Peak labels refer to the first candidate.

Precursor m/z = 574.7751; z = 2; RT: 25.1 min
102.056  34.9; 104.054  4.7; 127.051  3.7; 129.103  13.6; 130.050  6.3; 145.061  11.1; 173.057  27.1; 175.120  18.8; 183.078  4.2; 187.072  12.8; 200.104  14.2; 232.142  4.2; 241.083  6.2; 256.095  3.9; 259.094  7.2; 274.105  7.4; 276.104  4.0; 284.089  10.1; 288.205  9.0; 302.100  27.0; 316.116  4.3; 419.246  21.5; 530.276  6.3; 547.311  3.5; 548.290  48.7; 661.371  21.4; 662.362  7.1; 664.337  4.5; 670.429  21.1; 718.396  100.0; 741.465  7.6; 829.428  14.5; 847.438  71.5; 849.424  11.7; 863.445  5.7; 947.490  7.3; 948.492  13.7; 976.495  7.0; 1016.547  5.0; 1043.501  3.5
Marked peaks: [(175.120, "y1"), (288.205, "y2"), (419.246, "y3"), (548.290, "y4"), (661.371, "y5"), (718.396, "y6"), (847.438, "y7"), (173.057, "b2"), (302.100, "b3"), (530.276, "y4-H2O"), (829.428, "y7-H2O"), (284.089, "b3-H2O"), (145.061, "a2"), (274.105, "a3"), (187.072, "internal-GE"), (241.083, "internal-EE-H2O"), (259.094, "internal-EE"), (316.116, "internal-GEE"), (102.056, "E immonium"), (104.054, "M immonium")]
Interpretation: DGEEGLEMIR
Posterior probability: 90%
Mass error: +15.4 ppm; Share of listed intensity explained: 75%; Backbone bonds with an ion: 8 of 9; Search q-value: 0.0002; Protein: Protein-glutamate methylesterase/protein-glutamine glutaminase (cheB, A0A4P6HJA2); Precursor neutral mass: 1147.536 Da

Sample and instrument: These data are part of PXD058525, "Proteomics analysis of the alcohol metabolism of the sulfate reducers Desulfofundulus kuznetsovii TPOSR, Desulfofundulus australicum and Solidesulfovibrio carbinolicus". Sample details: material: cells; genotype: wild type; treatment: electron donor: ethanol; dose: 20 mM; medium: sulfate basal medium with cobalt and vitamin B12; time: mid-exponential phase. Enzyme: trypsin. Peptides were fragmented with HCD and the spectra were recorded on Orbitrap Exploris 480.